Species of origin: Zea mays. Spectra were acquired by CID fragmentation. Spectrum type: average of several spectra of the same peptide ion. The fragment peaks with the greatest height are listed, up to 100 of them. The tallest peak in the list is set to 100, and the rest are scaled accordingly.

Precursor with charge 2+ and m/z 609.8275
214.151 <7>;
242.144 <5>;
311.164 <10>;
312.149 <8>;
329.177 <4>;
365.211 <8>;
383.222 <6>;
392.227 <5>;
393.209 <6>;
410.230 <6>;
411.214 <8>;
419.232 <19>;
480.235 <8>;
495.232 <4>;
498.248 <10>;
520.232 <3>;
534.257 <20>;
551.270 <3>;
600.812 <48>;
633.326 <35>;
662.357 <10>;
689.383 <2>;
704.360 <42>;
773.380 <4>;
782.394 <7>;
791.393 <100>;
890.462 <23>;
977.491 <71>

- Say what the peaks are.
  214.151: a2, 242.144: b2, 311.164: b3-18, 312.149: b3-17, 329.177: b3, 410.230: b4-18, 411.214: b4-17, 419.232: y3, 498.248: b5-17, 534.257: y4, 600.812: p-18^2, 633.326: y5, 704.360: y6, 773.380: y7-18, 782.394: b8-18, 791.393: y7, 890.462: y8, 977.491: y9

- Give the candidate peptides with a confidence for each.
  QLSVSAVDFPR (0.99)

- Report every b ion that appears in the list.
  b2 and b3.

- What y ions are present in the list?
  y3, y4, y5, y6, y7, y8 and y9.